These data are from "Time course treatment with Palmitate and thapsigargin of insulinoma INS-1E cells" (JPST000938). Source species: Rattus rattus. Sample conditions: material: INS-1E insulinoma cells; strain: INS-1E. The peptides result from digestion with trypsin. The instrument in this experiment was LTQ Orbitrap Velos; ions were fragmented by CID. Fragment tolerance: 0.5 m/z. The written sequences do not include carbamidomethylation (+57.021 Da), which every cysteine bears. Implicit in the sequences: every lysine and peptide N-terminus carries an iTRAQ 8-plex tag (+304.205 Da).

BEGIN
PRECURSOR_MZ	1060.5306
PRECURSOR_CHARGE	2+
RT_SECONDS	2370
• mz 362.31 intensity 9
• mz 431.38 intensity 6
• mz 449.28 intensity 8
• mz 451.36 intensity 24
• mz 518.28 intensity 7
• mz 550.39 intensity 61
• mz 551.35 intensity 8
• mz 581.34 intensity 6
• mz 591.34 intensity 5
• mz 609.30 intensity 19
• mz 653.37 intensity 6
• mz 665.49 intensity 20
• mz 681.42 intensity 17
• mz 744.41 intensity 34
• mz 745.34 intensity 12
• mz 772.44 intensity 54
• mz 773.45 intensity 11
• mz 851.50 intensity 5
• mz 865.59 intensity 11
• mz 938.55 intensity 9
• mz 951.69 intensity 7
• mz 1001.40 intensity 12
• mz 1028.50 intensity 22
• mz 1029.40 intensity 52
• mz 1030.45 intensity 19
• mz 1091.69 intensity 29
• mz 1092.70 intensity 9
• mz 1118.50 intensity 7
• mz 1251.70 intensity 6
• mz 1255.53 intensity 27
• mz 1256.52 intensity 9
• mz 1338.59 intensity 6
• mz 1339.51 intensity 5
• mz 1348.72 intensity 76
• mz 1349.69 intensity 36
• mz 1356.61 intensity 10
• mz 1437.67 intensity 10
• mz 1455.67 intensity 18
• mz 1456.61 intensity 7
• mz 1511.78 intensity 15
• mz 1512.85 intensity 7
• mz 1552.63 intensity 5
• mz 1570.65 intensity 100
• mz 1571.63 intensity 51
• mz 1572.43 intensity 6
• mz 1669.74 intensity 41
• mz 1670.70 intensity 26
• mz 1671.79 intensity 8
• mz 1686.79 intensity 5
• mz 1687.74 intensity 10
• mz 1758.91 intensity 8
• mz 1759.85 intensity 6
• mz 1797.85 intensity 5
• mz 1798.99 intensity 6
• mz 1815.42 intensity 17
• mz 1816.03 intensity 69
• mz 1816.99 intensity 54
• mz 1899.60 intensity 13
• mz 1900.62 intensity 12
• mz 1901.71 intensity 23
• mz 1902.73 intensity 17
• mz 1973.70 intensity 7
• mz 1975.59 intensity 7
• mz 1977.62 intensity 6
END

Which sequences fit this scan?
1. GSCYPCPETVDVK	99%

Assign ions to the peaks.
362.31: b1 | 431.38: b2-18 | 449.28: b2 | 451.36: y1 | 550.39: y2 | 551.35: y2 13C | 581.34: a3 | 591.34: b3-18 | 609.30: b3 | 665.49: y3 | 744.41: a4 | 772.44: b4 | 773.45: b4 13C | 851.50: b5-18 | 865.59: y5 | 1001.40: a6 | 1029.40: b6 | 1030.45: b6 13C | 1091.69: y7 | 1092.70: y7 13C | 1251.70: y8 | 1255.53: b8 | 1256.52: b8 13C | 1338.59: b9-18 | 1339.51: b9-18 13C | 1348.72: y9 | 1349.69: y9 13C | 1356.61: b9 | 1437.67: b10-18 | 1455.67: b10 | 1456.61: b10 13C | 1511.78: y10 | 1512.85: y10 13C | 1552.63: b11-18 | 1570.65: b11 | 1571.63: b11 13C | 1669.74: b12 | 1670.70: b12 13C | 1758.91: y12 | 1759.85: y12 13C

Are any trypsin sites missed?
No.

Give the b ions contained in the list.
b1, b2, b3, b4, b6, b8, b9, b10, b11 and b12.

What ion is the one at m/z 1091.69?
The peak at m/z 1091.69 is assigned to y7, which represents the last 7 residues (PETVDVK), charge 1+.

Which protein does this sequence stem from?
Nuclear transcription factor, X-box binding-like 1 (Nfxl1, F1LNF3, Rattus norvegicus), residues 523 to 535; it is shared, with other genes numbering 1.